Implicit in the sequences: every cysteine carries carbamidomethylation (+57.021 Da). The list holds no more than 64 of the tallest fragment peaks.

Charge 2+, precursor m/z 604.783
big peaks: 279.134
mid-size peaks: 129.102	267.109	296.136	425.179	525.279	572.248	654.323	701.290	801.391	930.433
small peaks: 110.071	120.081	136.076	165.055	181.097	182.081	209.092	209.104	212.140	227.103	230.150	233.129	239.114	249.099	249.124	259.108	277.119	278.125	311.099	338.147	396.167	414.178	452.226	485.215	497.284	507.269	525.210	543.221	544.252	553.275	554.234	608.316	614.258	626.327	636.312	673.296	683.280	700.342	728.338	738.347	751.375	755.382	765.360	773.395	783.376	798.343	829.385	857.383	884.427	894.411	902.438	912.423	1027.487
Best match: TKSAHEFEPY (99%)
Modifications: none; Monoisotopic mass: 1207.5510 Da; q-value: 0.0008; Source protein: Pyr_redox_2 domain-containing protein (wah-1, Q9U229); Protein positions: 61-70; Species: Caenorhabditis elegans
Labelled peaks:
* 110.071 = immonium H
* 120.081 = immonium F
* 136.076 = immonium Y
* 182.081 = y1
* 209.092 = internal EP-18
* 209.104 = internal AH
* 212.140 = b2-18
* 227.103 = internal EP
* 230.150 = b2
* 239.114 = internal HE-28
* 249.099 = internal HE-18
* 249.124 = internal EF-28
* 259.108 = internal EF-18
* 267.109 = internal HE
* 277.119 = internal EF
* 278.125 = internal SAH-18
* 279.134 = y2
* 296.136 = internal SAH
* 338.147 = internal AHE
* 396.167 = internal HEF-18
* 414.178 = internal HEF
* 425.179 = internal SAHE
* 485.215 = internal AHEF
* 497.284 = a5
* 507.269 = b5-18
* 525.279 = b5
* 543.221 = internal HEFE
* 626.327 = a6
* 636.312 = b6-18
* 654.323 = b6
* 773.395 = a7
* 783.376 = b7-18
* 801.391 = b7
* 902.438 = a8
* 912.423 = b8-18
* 930.433 = b8
* 1027.487 = b9

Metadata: Material from Caenorhabditis elegans was analysed. Experimental condition: strain: syp-4::ha(ie29); gfp::cosa-1(meIs8); genotype: HA-tagged SYP-4, GFP-tagged COSA-1; material: meiotic nuclei from germline; time: young adult (48 hours after L1); medium: peptone-enriched nematode growth medium with E. coli OP50; treatment: bait: anti-HA antibody (SYP-4::HA); extract: anti-HA immunoprecipitation, in-gel digestion. enzyme=chymotrypsin.